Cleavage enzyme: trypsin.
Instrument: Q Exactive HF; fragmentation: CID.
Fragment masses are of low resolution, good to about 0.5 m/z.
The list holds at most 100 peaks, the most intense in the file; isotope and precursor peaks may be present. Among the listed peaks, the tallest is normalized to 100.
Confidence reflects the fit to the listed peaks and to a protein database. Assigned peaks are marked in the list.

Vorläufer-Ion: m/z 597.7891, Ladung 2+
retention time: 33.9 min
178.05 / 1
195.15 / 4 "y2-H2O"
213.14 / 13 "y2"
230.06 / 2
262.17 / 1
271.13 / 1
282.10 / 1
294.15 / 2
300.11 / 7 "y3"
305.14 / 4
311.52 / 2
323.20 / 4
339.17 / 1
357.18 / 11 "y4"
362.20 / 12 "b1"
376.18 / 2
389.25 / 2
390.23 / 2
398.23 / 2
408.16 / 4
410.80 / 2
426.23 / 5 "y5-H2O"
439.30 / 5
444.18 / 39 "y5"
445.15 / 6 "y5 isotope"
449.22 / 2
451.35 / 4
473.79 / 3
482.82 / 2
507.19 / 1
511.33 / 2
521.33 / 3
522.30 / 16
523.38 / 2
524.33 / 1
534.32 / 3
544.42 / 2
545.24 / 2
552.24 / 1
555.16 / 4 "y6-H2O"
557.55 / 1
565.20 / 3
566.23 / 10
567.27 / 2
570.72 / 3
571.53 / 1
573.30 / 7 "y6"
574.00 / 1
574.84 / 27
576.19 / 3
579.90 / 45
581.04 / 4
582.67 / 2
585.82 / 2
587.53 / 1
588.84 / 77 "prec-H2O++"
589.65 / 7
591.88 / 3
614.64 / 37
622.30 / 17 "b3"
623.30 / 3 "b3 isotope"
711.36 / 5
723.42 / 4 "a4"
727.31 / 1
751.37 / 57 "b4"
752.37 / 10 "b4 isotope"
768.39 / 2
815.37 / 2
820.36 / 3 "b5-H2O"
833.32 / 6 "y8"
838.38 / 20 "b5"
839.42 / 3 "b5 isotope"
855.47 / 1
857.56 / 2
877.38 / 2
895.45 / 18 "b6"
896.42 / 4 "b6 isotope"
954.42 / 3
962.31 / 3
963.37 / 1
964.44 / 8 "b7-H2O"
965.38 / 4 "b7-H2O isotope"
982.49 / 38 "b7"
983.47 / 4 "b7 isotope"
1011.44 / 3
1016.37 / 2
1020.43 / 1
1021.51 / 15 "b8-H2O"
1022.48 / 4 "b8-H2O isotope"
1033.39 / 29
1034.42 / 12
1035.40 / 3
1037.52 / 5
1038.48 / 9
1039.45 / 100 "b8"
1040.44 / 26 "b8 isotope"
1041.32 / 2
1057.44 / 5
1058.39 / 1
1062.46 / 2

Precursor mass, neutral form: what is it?
In daltons, 1193.564, from (m/z − 1.00728) × 2.

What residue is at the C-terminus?
H = histidine.

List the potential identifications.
{"[TMTpro]-GPYESGSGH": "99%"}

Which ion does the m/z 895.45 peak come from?
The ion b6 gives the peak at m/z 895.45; it corresponds to the first 6 residues (GPYESG), charge 1+.

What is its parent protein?
Hornerin (HRNR, Q86YZ3), residues 572 to 580.